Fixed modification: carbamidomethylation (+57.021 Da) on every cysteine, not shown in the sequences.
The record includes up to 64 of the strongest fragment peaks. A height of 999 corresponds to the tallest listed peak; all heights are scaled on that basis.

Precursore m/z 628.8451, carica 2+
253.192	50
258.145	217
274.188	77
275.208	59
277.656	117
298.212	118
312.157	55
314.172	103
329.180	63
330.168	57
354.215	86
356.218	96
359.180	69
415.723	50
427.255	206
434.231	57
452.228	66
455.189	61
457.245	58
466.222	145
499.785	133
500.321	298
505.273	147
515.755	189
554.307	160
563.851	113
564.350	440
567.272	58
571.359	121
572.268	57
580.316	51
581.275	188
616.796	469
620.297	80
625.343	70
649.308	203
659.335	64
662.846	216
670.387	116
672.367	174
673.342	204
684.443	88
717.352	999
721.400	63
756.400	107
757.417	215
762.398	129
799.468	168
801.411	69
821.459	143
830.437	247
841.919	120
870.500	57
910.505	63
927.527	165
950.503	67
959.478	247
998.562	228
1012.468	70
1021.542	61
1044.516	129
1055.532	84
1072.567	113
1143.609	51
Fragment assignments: y7 at 717.352 | y8 at 830.437 | y9 at 959.478 | b4 at 427.255 | y5 at 505.273 | b3 at 298.212 | y10 at 1072.567 | int ALE at 314.172 | int LEL at 356.218 | y10-NH3 at 1055.532 | y6 at 620.297 | y7^2 at 359.180 | y11 at 1143.609 | y8^2 at 415.723
Best match: LALELPDAATSR
Estimated probability: 99%
Competing matches: n/a
Elemental formula: C54H93N15O19
Monoisotopic mass: 1255.6772 Da
Mass error: -1.2 ppm
Explained intensity: 29%
Bonds covered: 7 of 11
Taxon: Myxococcus xanthus
Order not shown by the fragments: A8-R12

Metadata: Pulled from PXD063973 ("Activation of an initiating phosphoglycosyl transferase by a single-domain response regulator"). The sample originates from Myxococcus xanthus DK 1622. Experimental condition: strain: DK1622 background; material: cells. Digest: trypsin. MS instrument: Orbitrap Exploris 480 | fragmentation: HCD.